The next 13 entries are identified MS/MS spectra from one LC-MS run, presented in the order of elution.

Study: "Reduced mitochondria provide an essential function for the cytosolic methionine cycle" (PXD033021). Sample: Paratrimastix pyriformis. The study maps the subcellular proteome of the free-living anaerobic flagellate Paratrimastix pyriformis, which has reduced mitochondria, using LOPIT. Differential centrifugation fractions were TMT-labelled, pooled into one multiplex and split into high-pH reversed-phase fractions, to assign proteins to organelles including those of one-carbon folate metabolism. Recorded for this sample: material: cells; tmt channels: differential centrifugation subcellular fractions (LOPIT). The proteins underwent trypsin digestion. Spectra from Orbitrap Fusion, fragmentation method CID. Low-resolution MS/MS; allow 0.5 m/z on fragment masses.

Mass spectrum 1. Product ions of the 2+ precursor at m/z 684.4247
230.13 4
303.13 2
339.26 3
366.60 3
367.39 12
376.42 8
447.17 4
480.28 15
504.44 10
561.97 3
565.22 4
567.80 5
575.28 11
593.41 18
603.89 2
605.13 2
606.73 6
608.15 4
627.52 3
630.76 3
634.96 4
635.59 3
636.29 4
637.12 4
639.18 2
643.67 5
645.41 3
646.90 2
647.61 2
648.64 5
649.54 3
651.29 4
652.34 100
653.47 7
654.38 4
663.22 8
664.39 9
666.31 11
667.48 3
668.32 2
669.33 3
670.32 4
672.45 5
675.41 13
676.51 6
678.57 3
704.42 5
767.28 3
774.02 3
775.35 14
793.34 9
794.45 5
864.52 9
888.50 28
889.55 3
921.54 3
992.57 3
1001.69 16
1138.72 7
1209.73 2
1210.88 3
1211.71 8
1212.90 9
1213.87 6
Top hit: [TMT6plex]-HIIAQ[Deamidated]AGAK[TMT6plex]
Match confidence: 0.99
Elemental formula: C56[13C]8H108N14[15N]2O16
Matched intensity: 41%
Precursor neutral mass: 1366.835 Da
Assignments: a1 (339.26), b1 (367.39), y1 (376.42), y2 (447.17), b2 (480.28), y3 (504.44), y4 or b3-H2O (575.28), b3 (593.41), b4 (664.39), precursor-H2O 2+ (675.41), y5 (704.42), y6 (775.35), b5 (793.34), b5 13C (794.45), b6 (864.52), y7 (888.50), y7 13C (889.55), b7 (921.54), b8 (992.57), y8 (1001.69)

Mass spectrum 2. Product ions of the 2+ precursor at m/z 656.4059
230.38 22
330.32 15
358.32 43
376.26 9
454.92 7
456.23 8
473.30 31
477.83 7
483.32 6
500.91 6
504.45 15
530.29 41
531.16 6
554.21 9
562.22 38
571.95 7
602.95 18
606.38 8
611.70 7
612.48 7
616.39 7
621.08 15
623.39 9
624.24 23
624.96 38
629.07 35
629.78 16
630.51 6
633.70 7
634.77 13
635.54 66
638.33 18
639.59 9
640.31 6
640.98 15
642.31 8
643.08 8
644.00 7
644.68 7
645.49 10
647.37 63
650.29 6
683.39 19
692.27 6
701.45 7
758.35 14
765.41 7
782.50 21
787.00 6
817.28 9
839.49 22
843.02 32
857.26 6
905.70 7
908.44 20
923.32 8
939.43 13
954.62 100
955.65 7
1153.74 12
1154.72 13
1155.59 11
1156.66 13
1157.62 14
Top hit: [TMT6plex]-QPVQ[Deamidated]VGPK[TMT6plex]
Match confidence: 0.99
Elemental formula: C54[13C]8H104N12[15N]2O16
Matched intensity: 39%
Precursor neutral mass: 1310.797 Da
Assignments: a1 (330.32), b1 (358.32), y1 (376.26), y2-NH3 (456.23), y2 (473.30), y7 2+ (477.83), y3 (530.29), y3 13C (531.16), b3 (554.21), precursor-H2O 2+ (647.37), b4 (683.39), y5 (758.35), b5-NH3 (765.41), b5 (782.50), b6 (839.49), y7 (954.62), y7 13C (955.65)

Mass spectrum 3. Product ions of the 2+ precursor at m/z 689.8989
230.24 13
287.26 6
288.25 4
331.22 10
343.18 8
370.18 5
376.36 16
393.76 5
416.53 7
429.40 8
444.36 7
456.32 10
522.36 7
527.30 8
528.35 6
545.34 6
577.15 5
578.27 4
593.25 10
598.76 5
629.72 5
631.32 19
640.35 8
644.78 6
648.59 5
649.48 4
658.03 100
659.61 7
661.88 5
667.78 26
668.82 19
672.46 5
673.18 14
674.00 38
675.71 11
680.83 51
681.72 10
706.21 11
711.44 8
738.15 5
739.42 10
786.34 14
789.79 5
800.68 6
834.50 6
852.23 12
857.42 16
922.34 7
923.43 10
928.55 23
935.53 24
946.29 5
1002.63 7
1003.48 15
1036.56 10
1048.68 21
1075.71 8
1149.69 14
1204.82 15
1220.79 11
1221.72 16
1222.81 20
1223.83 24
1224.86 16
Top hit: [TMT6plex]-TITQLAAFER
Match confidence: 0.99
Elemental formula: C59[13C]4H104N15[15N]O18
Matched intensity: 31%
Precursor neutral mass: 1377.783 Da
Cleavage: one end was not made by the enzyme
Assignments: b1 (331.22), b2 (444.36), y4 (522.36), b3-H2O (527.30), b3 (545.34), y5 (593.25), b4 (673.18), precursor-H2O 2+ (680.83), y6 (706.21), b5 (786.34), y7 (834.50), b6 (857.42), b7 (928.55), y8 (935.53), y9 (1048.68), b8 (1075.71), b9 (1204.82)

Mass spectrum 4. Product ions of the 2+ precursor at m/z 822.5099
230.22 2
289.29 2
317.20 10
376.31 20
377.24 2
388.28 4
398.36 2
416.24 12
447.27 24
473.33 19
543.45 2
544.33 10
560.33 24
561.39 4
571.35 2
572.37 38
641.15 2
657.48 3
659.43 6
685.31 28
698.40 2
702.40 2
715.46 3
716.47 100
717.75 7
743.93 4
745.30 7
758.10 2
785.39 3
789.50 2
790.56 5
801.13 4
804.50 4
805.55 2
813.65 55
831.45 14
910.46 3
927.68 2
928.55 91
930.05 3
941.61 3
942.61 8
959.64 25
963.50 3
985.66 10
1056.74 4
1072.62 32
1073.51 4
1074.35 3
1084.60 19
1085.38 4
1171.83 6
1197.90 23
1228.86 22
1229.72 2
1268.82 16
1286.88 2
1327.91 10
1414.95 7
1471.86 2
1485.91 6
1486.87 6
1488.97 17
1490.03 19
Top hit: [TMT6plex]-SVGVLQDGVLAK[TMT6plex]
Match confidence: 0.99
Elemental formula: C68[13C]8H132N16[15N]2O21
Matched intensity: 84%
Precursor neutral mass: 1643.005 Da
Cleavage: one end was not made by the enzyme
Assignments: a1 (289.29), b1 (317.20), y1 (376.31), y1 13C (377.24), a2 (388.28), b2-H2O (398.36), b2 (416.24), y2 (447.27), b3 (473.33), y3-NH3 (543.45), a4 (544.33), y3 (560.33), y3 13C (561.39), b4 (572.37), a5 (657.48), y4 (659.43), b5 (685.31), y5-H2O (698.40), y5 (716.47), precursor-H2O 2+ (813.65), y6 (831.45), b7-H2O (910.46), b7 (928.55), y7-H2O (941.61), y7-NH3 (942.61), y7 (959.64), b8 (985.66), y8 (1072.62), y8 13C (1073.51), b9 (1084.60), y9 (1171.83), b10 (1197.90), y10 (1228.86), y10 13C (1229.72), b11 (1268.82), y11 (1327.91)

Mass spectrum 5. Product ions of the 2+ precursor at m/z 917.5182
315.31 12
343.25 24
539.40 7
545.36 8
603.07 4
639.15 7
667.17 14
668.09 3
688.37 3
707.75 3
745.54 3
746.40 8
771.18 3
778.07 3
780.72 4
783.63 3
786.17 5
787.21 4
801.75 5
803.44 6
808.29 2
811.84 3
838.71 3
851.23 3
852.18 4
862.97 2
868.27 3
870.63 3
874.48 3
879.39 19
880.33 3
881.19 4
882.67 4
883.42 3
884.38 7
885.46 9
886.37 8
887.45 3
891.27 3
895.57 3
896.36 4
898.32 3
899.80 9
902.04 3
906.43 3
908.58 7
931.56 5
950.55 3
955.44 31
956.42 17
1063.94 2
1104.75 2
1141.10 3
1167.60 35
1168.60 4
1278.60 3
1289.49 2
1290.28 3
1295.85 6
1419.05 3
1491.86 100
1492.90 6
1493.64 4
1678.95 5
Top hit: [TMT6plex]-IPVQPDAPIQ[Deamidated]EQLR
Match confidence: 0.95
Elemental formula: C79[13C]4H137N20[15N]O25
Matched intensity: 66%
Precursor neutral mass: 1833.022 Da
Assignments: a1 (315.31), b1 (343.25), b3 (539.40), y4 (545.36), b4 (667.17), b4 13C (668.09), b5-H2O or y13 2+ (746.40), b6 (879.39), b6 13C (880.33), y7 (884.38), precursor-H2O 2+ (908.58), b7 (950.55), y8 (955.44), y8 13C (956.42), y10 (1167.60), y10 13C (1168.60), y11-NH3 (1278.60), y11 (1295.85), y13 (1491.86), y13 13C (1492.90)

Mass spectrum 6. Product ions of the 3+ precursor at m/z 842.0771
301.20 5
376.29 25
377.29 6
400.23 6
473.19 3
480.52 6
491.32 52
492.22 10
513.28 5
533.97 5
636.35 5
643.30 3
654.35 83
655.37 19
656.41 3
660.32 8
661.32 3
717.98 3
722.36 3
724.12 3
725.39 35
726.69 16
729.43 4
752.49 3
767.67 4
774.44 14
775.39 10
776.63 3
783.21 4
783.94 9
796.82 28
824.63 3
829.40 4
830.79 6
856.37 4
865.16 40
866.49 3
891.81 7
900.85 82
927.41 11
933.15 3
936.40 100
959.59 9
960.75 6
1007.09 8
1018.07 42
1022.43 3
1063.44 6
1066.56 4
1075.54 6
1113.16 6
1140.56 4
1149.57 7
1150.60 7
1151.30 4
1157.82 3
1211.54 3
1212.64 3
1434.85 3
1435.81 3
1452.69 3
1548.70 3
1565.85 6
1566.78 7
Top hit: NSVVLFDDMQTDSLYAAYDK[TMT6plex]
Match confidence: 0.99
Elemental formula: C109[13C]4H171N24[15N]O38S
Matched intensity: 73%
Precursor neutral mass: 2523.209 Da
Assignments: b3 (301.20), y1 (376.29), y1 13C (377.29), b4 (400.23), y2 (491.32), y2 13C (492.22), b5 (513.28), y3-H2O (636.35), b6-NH3 (643.30), y3 (654.35), y3 13C (655.37), b6 (660.32), b6 13C (661.32), b13-H2O 2+ (717.98), y4 (725.39), b13 2+ (726.69), y11 2+ (752.49), b14-H2O 2+ (774.44), b15 2+ (865.16), y13-H2O 2+ (866.49), b16 2+ (900.85), b17-H2O 2+ or b17-NH3 2+ (927.41), y14 2+ (933.15), b17 2+ (936.40), y6 (959.59), y6 13C (960.75), b10 (1149.57), b13 (1452.69), b14-NH3 (1548.70), b14 (1565.85)

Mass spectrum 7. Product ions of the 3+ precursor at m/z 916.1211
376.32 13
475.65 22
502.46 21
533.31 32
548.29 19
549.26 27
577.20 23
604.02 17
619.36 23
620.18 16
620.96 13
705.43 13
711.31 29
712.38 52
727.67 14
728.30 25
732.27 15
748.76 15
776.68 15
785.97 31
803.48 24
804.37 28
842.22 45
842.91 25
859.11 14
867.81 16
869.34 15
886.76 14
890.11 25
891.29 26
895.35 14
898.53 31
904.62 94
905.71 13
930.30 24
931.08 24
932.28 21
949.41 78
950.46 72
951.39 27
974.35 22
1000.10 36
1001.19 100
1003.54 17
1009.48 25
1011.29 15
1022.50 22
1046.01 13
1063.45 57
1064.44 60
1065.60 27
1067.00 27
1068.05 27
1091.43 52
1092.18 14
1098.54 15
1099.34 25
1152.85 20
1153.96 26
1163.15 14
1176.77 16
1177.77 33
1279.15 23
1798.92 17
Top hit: [TMT6plex]-YLILASMMSQSDINPM[Oxidation]TAQETR as its M+1 isotope
Match confidence: 0.98
Elemental formula: C113[13C]4H194N29[15N]O39S3
Matched intensity: 24%
Precursor neutral mass: 2745.341 Da (M+1 peak)
Assignments: y4 (533.31), b3 (619.36), y6 (705.43), b11 2+ (728.30), b4 (732.27), b5 (803.48), b13 2+ (842.22), b14-H2O 2+ (890.11), y8 (949.41), b7-H2O (1003.54), y9 (1063.45), y19 2+ (1064.44), y10 or y21 2+ (1176.77)

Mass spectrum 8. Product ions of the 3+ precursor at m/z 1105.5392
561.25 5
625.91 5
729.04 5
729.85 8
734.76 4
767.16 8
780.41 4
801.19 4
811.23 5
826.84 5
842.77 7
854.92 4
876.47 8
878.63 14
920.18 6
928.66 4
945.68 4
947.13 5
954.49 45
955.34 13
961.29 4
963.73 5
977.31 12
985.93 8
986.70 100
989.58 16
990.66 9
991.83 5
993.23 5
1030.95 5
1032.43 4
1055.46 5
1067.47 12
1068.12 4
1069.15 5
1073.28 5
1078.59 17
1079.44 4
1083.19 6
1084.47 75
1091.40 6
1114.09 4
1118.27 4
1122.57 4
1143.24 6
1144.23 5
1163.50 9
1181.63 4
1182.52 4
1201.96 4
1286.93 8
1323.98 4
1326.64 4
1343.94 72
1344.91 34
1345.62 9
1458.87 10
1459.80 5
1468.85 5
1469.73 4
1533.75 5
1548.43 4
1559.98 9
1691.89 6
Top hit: [TMT6plex]-ERYPWC[Carbamidomethyl]EM[Oxidation]AESATN[Deamidated]GPTVLFLQELAR
Match confidence: 0.95
Elemental formula: C143[13C]4H225N36[15N]O46S2
Matched intensity: 46%
Precursor neutral mass: 3313.596 Da
Assignments: b7 2+ (625.91), y13 2+ or y6 (729.85), y7 (876.47), b12 2+ (878.63), b14 2+ (986.70), y8 (989.58), y8 13C (990.66), b17 2+ (1114.09), b18 2+ (1163.50), y11 (1286.93), y12 (1343.94), y12 13C (1344.91), y13 (1458.87), y13 13C (1459.80), b9 (1468.85), b9 13C (1469.73), y14 (1559.98)

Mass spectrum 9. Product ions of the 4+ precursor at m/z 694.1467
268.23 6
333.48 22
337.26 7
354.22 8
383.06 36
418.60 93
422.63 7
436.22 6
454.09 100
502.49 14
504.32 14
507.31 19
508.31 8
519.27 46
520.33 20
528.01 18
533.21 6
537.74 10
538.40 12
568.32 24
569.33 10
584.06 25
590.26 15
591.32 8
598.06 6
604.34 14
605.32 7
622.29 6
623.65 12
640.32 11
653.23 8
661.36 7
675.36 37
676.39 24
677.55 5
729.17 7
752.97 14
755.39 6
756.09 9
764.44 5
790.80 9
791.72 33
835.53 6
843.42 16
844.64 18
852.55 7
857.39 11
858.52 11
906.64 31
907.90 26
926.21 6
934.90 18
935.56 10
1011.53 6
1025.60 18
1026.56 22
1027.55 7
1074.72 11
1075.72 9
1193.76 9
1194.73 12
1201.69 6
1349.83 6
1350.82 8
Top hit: [TMT6plex]-AVPAPVAAPAPAPVAAPAPAPVAAPQQF
Match confidence: 0.90
Elemental formula: C128[13C]4H206N31[15N]O33
Matched intensity: 33%
Precursor neutral mass: 2772.558 Da
Cleavage: one end was not made by the enzyme
Assignments: b8 2+ (454.09), b9 2+ (502.49), y4 (519.27), y4 13C (520.33), b4 (568.32), b4 13C (569.33), y5 (590.26), y6 (661.36), b15 2+ (755.39), b6 (764.44), b7 (835.53), y8 (857.39), b8 (906.64), y10 (1025.60), b10 (1074.72), b10 13C (1075.72), y12 (1193.76)

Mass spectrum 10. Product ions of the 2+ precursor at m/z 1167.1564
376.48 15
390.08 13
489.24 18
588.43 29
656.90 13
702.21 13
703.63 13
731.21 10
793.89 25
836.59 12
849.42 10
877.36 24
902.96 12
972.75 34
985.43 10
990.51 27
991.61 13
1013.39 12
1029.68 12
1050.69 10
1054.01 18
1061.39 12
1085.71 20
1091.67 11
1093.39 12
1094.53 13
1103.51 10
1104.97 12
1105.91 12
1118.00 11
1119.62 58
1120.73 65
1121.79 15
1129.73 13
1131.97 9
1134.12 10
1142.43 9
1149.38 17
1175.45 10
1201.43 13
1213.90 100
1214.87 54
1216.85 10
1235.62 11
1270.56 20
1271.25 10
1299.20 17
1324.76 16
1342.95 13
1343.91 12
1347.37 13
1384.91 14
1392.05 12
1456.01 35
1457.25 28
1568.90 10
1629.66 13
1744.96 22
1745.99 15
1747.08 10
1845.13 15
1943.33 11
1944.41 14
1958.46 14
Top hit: [TMT6plex]-C[Carbamidomethyl]PFGSVLEPSQVVDVLK[TMT6plex] as its M+1 isotope
Match confidence: 0.99
Elemental formula: C100[13C]8H176N22[15N]2O30S
Matched intensity: 47%
Precursor neutral mass: 2332.298 Da (M+1 peak)
Assignments: y1 (376.48), b1 (390.08), y2 (489.24), y3 (588.43), y4 (703.63), a6 (849.42), b6 (877.36), b7 (990.51), b7 13C (991.61), y7 (1029.68), a8 (1091.67), b8 (1119.62), y9 (1213.90), y9 13C (1214.87), b9 (1216.85), y10-H2O (1324.76), y10 (1342.95), y10 13C (1343.91), y11 (1456.01), b14 (1744.96), b14 13C (1745.99), y16 (1943.33), y16 13C (1944.41)

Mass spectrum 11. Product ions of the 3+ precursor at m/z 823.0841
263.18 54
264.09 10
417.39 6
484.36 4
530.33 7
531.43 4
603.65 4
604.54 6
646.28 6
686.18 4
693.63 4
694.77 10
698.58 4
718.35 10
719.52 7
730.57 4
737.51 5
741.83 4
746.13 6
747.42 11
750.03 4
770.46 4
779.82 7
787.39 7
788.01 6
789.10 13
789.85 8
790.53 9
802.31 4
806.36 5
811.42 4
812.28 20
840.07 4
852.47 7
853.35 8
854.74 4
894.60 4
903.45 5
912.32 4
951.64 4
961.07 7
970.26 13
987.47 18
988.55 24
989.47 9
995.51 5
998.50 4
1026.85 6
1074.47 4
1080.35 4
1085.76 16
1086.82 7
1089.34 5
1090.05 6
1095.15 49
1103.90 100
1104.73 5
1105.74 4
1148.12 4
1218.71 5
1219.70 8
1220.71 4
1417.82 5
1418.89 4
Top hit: [TMT6plex]-IGGFNAPTPTNSSTFTDGPIPF
Match confidence: 0.90
Elemental formula: C110[13C]4H168N25[15N]O35
Matched intensity: 17%
Precursor neutral mass: 2466.230 Da
Cleavage: one end was not made by the enzyme
Assignments: y2 (263.18), y5 (530.33), b4 (604.54), b5 (718.35), b13 2+ (737.51), b14 2+ (788.01), b8 (987.47)

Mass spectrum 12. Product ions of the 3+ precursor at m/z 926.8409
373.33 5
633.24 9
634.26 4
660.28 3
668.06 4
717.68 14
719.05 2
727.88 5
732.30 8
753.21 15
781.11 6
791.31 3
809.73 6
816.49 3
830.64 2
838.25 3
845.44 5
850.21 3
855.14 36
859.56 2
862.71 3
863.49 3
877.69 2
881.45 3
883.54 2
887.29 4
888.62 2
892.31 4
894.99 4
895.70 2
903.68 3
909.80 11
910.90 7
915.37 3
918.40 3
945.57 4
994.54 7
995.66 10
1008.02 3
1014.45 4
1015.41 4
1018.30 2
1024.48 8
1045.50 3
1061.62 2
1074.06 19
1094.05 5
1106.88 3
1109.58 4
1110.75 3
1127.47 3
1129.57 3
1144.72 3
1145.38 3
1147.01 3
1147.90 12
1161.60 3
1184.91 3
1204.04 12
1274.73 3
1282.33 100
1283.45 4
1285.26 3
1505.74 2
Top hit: [TMT6plex]-FYQINVDPNIALGSDLGVFLRPT
Match confidence: 0.90
Elemental formula: C126[13C]4H201N30[15N]O36
Matched intensity: 28%
Precursor neutral mass: 2777.501 Da
Cleavage: one end was not made by the enzyme
Assignments: y3 (373.33), y5 (633.24), y5 13C (634.26), b10 2+ (717.68), y6 (732.30), b11 2+ (753.21), b14 2+ (881.45), b6 (994.54), b16 2+ (995.66), b18 2+ (1074.06), b7 (1109.58), b7 13C (1110.75), b19 2+ (1147.01), y11 (1161.60), b20 2+ (1204.04), y12 (1274.73)

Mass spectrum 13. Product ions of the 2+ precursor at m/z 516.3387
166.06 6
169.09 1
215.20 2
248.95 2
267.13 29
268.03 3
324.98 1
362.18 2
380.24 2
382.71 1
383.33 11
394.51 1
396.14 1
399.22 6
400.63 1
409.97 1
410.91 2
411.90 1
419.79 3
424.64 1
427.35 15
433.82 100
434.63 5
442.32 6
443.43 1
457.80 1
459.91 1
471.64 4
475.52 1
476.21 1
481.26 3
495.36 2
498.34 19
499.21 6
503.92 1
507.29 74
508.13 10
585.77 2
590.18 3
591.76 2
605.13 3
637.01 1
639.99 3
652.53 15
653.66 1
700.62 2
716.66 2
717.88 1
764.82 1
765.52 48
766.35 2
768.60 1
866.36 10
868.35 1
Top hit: [TMT6plex]-VLPILTF
Match confidence: 0.95
Elemental formula: C49[13C]4H87N8[15N]O11
Matched intensity: 43%
Precursor neutral mass: 1030.663 Da
Cleavage: one end was not made by the enzyme
Assignments: y1 (166.06), y2 (267.13), y3 (380.24), b2 (442.32), b2 13C (443.43), precursor-H2O 2+ (507.29), b4 (652.53), b4 13C (653.66), b5 (765.52), b5 13C (766.35)